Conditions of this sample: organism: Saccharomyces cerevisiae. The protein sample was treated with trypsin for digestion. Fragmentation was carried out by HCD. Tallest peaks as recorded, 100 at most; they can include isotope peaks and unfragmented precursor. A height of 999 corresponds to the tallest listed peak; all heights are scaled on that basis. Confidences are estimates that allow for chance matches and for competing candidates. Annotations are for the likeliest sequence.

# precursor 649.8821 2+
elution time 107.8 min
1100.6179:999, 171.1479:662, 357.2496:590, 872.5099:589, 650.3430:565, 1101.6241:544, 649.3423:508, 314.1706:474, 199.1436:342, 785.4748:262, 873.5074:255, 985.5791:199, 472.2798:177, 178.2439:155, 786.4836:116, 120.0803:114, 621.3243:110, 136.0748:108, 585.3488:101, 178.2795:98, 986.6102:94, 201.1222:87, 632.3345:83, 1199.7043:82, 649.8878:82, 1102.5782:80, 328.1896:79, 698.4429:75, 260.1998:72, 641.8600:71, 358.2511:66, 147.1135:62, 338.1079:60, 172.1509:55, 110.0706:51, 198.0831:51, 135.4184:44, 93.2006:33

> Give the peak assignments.
y1 147.11, a2 171.15, a2 M+1 172.15, b2 199.14, LS internal 201.12, y2 260.20, b3 314.17, y3 357.25, y3 M+1 358.25, y4 472.28, y6 698.44, y7 785.47, y7 M+1 786.48, y8 872.51, y8 M+1 873.51, y9 985.58, y10 1100.62, y10 M+1 1101.62

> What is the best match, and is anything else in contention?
{"VVDLSSLLDPLK": "99%"}

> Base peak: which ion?
At m/z 1100.6179 the ion is y10, which denotes the last 10 residues (DLSSLLDPLK), charge 1+.

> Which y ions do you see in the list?
y1, y2, y3, y4, y6, y7, y8, y9 and y10.